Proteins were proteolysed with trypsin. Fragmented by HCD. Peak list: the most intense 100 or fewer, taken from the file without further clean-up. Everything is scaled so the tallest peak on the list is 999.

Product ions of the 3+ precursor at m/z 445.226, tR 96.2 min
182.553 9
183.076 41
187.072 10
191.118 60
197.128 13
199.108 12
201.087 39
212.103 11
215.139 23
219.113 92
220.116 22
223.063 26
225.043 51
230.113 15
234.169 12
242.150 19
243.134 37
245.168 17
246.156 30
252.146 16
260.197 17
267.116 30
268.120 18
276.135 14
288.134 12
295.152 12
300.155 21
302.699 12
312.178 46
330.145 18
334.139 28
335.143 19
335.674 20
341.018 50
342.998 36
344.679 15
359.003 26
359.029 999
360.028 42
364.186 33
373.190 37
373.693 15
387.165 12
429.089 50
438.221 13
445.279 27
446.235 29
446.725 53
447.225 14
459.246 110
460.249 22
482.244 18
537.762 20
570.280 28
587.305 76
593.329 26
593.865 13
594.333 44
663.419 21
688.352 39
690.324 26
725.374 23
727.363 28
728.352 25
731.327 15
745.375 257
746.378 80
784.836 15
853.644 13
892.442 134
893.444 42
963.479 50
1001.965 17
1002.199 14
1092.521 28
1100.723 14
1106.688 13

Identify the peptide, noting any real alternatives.
AGIEAFGTQFHR
P(correct): 0.99

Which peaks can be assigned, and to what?
| m/z | ion |
|---|---|
| 242.150 | b(3) |
| 276.135 | int AFG |
| 295.152 | y(2)-NH3 |
| 300.155 | int GIE |
| 312.178 | y(2) |
| 335.674 | y(5)-H2O++ |
| 344.679 | y(5)++ |
| 364.186 | y(6)-H2O++ |
| 373.190 | y(6)++ |
| 373.693 | y(6)++ 13C |
| 459.246 | y(3) |
| 460.249 | y(3) 13C |
| 482.244 | y(8)++ |
| 537.762 | y(9)-H2O++ |
| 570.280 | y(4)-NH3 |
| 587.305 | y(4) |
| 688.352 | y(5) |
| 727.363 | y(6)-H2O |
| 728.352 | y(6)-NH3 |
| 745.375 | y(6) |
| 746.378 | y(6) 13C |
| 892.442 | y(7) |
| 893.444 | y(7) 13C |
| 963.479 | y(8) |
| 1092.521 | y(9) |

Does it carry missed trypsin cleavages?
The peptide contains none.

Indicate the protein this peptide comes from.
Bacillithiol biosynthesis deacetylase BshB1 (CT1419, H2VFJ3), residues 181 to 192.